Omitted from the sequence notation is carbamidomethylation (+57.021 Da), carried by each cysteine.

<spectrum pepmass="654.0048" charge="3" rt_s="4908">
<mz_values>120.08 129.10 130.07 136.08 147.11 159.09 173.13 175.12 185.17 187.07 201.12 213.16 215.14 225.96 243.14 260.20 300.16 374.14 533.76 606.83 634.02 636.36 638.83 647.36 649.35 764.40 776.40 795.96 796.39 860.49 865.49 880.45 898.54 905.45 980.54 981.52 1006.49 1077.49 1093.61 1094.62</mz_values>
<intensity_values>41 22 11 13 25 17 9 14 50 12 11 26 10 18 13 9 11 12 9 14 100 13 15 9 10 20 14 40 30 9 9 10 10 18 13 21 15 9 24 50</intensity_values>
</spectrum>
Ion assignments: 905.45 (y7), 1006.49 (y8), 776.40 (y6), 175.12 (y1), 187.07 (b2), 300.16 (b3), 647.36 (y5)
Top candidate: DALELEGLLTEEEVMIR
Confidence: fairly high
Mods: none | Calculated mass: 1958.9871 Da | Error: +2.8 ppm | Share of listed intensity explained: 12% | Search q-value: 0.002 | Observed mass: 1958.993 Da | Order not fixed by the main ion series: D1-A2, E4-L9, E13-I16

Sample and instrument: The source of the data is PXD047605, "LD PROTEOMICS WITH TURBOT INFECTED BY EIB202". Taxonomy: Scophthalmus maximus. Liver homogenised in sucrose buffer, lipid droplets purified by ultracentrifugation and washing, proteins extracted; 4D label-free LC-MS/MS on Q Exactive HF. The sample: material: liver lipid droplets; time: 48 hours post-injection; treatment: PBS injection (control). Protease used: trypsin. Acquisition details: instrument Q Exactive HF, fragmentation HCD.